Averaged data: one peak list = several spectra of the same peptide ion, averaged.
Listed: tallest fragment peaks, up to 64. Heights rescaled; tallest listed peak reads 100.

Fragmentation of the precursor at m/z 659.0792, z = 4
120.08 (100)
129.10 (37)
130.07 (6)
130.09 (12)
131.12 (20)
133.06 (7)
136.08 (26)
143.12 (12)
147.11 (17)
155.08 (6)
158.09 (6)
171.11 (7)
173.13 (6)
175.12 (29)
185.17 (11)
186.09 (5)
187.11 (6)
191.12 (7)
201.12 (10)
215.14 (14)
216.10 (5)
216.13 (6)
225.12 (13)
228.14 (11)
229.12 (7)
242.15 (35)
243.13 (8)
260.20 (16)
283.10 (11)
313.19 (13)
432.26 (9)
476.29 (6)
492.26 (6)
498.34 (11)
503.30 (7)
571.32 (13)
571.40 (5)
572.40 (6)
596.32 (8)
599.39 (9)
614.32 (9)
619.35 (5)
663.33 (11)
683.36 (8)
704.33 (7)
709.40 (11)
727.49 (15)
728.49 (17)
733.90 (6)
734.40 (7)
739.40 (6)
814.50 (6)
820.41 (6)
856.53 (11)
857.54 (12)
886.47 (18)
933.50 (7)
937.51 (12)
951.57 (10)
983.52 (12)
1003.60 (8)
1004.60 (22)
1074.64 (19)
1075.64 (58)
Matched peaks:
120.08 → imm. F
129.10 → y1-H2O
147.11 → y1
260.20 → y2
130.09 → y1-NH3
951.57 → y8
704.33 → b6
734.40 → y13 2+ iso1
814.50 → y7
216.13 → b2
733.90 → y13 2+
476.29 → y8 2+
Suggested sequence: SKLEN[+0.9840]MFANMTEGEVHEVNIVLK - moderate; or SKLENMFAN[+0.9840]MTEGEVHEVNIVLK - very weak
Same sequence; the site is what is uncertain.
Protein: Translation initiation factor IF-2 (infB, P0A705)
Species: Escherichia coli

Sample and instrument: This one is from Escherichia coli. Precursor fragmentation: HCD.